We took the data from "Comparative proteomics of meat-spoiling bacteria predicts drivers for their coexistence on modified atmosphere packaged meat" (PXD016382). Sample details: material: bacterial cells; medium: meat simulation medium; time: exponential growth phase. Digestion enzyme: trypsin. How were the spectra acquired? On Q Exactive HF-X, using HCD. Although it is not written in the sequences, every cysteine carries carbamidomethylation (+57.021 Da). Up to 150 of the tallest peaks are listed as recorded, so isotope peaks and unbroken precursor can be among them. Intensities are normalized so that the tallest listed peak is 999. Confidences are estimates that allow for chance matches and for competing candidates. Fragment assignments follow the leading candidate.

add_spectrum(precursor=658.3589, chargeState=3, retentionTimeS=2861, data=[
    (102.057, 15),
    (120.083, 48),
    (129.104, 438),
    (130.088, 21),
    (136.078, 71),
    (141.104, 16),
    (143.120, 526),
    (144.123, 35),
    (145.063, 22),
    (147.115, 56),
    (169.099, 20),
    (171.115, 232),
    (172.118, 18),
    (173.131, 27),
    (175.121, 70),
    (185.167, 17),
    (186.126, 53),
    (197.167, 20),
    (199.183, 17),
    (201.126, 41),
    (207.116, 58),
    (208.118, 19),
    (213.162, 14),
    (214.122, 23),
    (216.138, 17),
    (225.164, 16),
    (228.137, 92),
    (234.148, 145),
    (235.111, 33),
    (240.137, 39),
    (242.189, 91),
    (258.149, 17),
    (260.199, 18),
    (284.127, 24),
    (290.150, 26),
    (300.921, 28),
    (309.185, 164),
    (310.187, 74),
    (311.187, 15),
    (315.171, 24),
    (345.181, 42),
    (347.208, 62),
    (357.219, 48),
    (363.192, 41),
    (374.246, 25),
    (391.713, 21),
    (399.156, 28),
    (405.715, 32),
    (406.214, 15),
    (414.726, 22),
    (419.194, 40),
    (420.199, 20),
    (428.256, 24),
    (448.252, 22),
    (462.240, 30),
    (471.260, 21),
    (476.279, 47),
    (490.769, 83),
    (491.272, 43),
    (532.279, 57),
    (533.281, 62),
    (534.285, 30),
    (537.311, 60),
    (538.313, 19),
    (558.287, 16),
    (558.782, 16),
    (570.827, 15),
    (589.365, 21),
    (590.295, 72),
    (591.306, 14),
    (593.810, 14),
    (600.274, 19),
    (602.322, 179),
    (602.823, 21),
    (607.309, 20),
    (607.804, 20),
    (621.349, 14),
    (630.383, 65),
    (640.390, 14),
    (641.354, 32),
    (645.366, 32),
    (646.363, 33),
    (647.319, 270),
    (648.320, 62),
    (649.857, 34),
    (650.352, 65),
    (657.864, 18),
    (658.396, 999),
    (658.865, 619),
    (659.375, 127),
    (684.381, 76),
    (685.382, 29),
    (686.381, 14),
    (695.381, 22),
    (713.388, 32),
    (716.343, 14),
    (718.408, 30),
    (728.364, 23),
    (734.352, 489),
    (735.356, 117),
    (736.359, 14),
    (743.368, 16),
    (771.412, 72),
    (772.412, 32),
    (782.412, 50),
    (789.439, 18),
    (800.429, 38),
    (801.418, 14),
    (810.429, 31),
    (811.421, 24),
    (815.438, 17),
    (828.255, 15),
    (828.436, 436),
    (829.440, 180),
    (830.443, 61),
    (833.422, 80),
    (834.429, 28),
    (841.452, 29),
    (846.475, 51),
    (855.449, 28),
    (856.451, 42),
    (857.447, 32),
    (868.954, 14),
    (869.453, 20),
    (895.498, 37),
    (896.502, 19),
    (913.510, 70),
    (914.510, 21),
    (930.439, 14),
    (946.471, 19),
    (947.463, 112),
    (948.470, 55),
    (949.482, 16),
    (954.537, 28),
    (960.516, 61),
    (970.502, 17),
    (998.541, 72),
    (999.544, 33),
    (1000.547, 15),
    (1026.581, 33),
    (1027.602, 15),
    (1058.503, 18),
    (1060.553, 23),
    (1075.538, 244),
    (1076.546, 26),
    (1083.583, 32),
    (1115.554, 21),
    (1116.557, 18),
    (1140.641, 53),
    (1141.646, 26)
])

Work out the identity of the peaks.
m/z 102.057: a1+
m/z 175.121: y1+
m/z 228.137: int(AGV)
m/z 240.137: b2-H2O+
m/z 258.149: b2+
m/z 315.171: int(AGVS)
m/z 347.208: y3+
m/z 357.219: int(KLD)
m/z 391.713: b8-H2O++
m/z 428.256: int(KLDA)
m/z 448.252: b9-H2O++
m/z 462.240: y4+
m/z 533.281: y5+
m/z 534.285: y5+ isotope
m/z 570.827: b11++
m/z 590.295: y6+
m/z 647.319: y7+
m/z 648.320: y7+ isotope
m/z 695.381: b7-H2O+
m/z 713.388: b7+
m/z 716.343: y8-H2O+
m/z 734.352: y8+
m/z 735.356: y8+ isotope
m/z 736.359: y8+ 2nd isotope
m/z 782.412: b8-H2O+
m/z 800.429: b8+
m/z 833.422: y9+
m/z 834.429: y9+ isotope
m/z 855.449: b18-H2O++
m/z 895.498: b9-H2O+
m/z 896.502: b9-H2O+ isotope
m/z 913.510: b9+
m/z 914.510: b9+ isotope
m/z 930.439: y10-NH3+
m/z 947.463: y10+
m/z 948.470: y10+ isotope
m/z 1060.553: y11+
m/z 1140.641: b11+
m/z 1141.646: b11+ isotope

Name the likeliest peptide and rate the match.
{"EKLDAGVSILNVSGGADTAR": "firm"}